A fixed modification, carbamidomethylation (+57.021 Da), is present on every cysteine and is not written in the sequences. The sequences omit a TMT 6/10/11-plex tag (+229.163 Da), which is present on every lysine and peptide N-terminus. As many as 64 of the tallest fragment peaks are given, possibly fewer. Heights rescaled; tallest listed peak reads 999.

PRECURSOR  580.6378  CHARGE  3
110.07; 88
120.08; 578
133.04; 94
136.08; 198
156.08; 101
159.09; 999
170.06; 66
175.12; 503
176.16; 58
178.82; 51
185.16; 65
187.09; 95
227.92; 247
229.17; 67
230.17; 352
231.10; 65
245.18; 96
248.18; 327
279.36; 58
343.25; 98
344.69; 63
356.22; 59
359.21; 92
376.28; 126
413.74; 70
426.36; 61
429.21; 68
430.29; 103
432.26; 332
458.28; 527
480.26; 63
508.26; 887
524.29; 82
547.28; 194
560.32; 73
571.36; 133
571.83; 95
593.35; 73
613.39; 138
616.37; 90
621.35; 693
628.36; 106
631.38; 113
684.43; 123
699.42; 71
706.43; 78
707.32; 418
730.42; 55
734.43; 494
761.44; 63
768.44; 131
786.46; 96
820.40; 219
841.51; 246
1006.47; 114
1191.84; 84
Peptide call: YDLIWICDSGIR
Certainty: confident
Mods: only the fixed ones | Formula: C76[13C]4H123N18[15N]O22S | Precursor error: +0.0 ppm | Protein match: Ceramide glucosyltransferase (UGCG, Q16739) | Residues: 137-148 | Species: Homo sapiens | Precursor neutral mass: 1738.892 Da | Order taken from the database: Y1-D2, S9-I11
Matched peaks: Imm-C(cam) (133.04), Imm-Y (136.08), Imm-W (159.09), y1 (175.12), intact tag (230.17), y4 (432.26), a2 (480.26), b2 (508.26), y5 (547.28), a3 (593.35), b3 (621.35), a4 (706.43), y6 (707.32), b4 (734.43), y7 (820.40), y8 (1006.47)

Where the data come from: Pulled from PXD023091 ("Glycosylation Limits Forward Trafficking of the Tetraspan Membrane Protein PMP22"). Sample origin: Homo sapiens. HEK293 cells transfected with myc-PMP22 variants; anti-myc co-IP from CHAPS lysates, chloroform/methanol precipitation, trypsin digestion, TMT 6-plex labelling; MudPIT LC-MS/MS on Q Exactive HF or Exploris 480, DDA HCD. Proteolytic enzyme: trypsin. MS/MS fragmentation: HCD.